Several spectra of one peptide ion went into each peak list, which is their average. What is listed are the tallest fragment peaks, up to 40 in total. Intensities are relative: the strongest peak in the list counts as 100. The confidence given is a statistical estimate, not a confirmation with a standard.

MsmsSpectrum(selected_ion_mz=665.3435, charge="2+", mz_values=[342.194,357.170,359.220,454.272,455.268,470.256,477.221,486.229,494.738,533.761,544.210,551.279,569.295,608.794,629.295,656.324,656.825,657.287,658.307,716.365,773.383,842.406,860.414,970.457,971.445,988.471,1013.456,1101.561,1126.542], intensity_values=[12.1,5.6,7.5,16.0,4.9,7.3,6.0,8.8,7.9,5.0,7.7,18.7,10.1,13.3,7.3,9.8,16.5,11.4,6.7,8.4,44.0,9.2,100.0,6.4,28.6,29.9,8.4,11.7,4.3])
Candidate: LDLQSGFDHLGK (confidence 0.99)
Modifications: none
Elemental formula: C59H92N16O19
Order not fixed by the main ion series: G11-K12
Explained peaks: y4 at 454.272, y5 at 569.295, y6 at 716.365, y7 at 773.383, y8 at 860.414, y9 at 988.471, y9^2 at 494.738, y10 at 1101.561, y10^2 at 551.279, y11^2 at 608.794, b3 at 342.194, b4 at 470.256, b9 at 1013.456, b10 at 1126.542, y8-18 at 842.406, y9-18 at 970.457, y9-17 at 971.445, y9-17^2 at 486.229, p-18^2 at 656.324, p-17^2 at 656.825, int. DLQ at 357.170, y4 iso1 at 455.268

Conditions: The sample originates from Zea mays. The fragmentation method was CID.